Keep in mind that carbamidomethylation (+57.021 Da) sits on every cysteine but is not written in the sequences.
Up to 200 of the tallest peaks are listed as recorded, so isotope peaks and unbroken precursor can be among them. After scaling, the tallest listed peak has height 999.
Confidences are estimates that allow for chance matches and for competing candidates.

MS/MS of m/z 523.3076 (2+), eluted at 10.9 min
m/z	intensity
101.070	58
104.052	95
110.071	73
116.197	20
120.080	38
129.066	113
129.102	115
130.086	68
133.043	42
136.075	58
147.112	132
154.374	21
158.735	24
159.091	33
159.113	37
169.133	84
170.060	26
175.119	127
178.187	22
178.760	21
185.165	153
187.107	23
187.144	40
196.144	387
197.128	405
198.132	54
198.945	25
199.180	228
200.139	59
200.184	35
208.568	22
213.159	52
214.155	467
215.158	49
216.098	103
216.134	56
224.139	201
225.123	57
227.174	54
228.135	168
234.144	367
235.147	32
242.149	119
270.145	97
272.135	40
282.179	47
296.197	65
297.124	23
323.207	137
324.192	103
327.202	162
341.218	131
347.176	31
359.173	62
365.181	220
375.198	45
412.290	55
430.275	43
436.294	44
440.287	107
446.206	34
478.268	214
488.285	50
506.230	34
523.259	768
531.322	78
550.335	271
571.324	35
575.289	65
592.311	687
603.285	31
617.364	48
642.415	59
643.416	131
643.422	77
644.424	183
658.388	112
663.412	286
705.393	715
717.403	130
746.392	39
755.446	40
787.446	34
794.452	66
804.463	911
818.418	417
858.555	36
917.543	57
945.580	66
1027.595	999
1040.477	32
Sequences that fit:
1. QIVINLMSK - confident
Formula: C46H84N12O13S | Mass error: +0.5 ppm | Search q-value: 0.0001 | Precursor neutral mass: 1044.601 Da | Residues the ladder does not order: none
Marked peaks:
101.07 a(1)
104.05 imm. M
129.10 y(1)-H2O
130.09 y(1)-NH3
147.11 y(1)
185.17 internal-IV-CO
200.14 internal-IN-CO
213.16 internal-IV
214.16 a(2)
215.16 a(2) M+1
216.13 y(2)-H2O
224.14 b(2)-H2O
225.12 b(2)-NH3
228.14 internal-IN
234.14 y(2)
235.15 y(2) M+1
242.15 b(2)
323.21 b(3)-H2O
324.19 b(3)-NH3
327.20 internal-VIN
341.22 b(3)
347.18 y(3)-H2O
359.17 internal-NLM
365.18 y(3)
436.29 b(4)-H2O
440.29 internal-IVIN
446.21 internal-NLMS
478.27 y(4)
550.34 b(5)-H2O
575.29 y(5)-NH3
592.31 y(5)
663.41 b(6)-H2O
705.39 y(6)
794.45 b(7)-H2O
804.46 y(7)
917.54 y(8)

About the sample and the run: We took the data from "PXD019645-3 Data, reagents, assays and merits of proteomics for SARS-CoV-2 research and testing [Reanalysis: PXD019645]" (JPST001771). Recorded for this sample: material: cells. The protease here was trypsin. Spectra were acquired on Orbitrap Fusion Lumos.